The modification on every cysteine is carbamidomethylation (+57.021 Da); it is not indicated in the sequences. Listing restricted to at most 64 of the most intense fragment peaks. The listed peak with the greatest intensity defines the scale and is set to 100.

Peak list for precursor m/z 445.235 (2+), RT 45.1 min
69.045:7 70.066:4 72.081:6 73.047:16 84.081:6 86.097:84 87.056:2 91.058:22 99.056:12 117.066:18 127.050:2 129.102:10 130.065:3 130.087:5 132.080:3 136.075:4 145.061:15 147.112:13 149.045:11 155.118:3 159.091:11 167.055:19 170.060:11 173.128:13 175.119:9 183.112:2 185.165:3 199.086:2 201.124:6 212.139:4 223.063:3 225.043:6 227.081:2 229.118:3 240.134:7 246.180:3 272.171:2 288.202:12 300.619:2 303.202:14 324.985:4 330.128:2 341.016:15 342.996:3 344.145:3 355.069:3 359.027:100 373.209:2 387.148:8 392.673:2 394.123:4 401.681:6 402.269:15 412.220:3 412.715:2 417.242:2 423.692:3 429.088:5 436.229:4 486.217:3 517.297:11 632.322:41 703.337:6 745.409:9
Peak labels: y1 at 147.112, y2 at 246.180, y3 at 303.202, y4 at 402.269, y5 at 517.297, y6 at 632.322, y7 at 745.409, y7²⁺ at 373.209, b2 at 145.061, y1-H2O at 129.102, y1-NH3 at 130.087, b2-H2O at 127.050, b3-H2O at 240.134, a2 at 117.066, parent-H2O²⁺ at 436.229, DDV internal at 330.128, LDD internal at 344.145, DDVG internal at 387.148, Imm-V at 72.081, Imm-K-NH3 at 84.081, Imm-L/I at 86.097
Likeliest peptide: GSLDDVGVK
Assignment confidence: 99%
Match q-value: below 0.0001

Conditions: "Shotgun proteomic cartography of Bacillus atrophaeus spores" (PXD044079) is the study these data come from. Source species: Bacillus atrophaeus ATCC 9372. Sample conditions: strain: ATCC 9372; material: spores; extract: SDS-PAGE single band, trypsin digest. Proteins were subjected to digestion with trypsin. MS instrument: Q Exactive HF.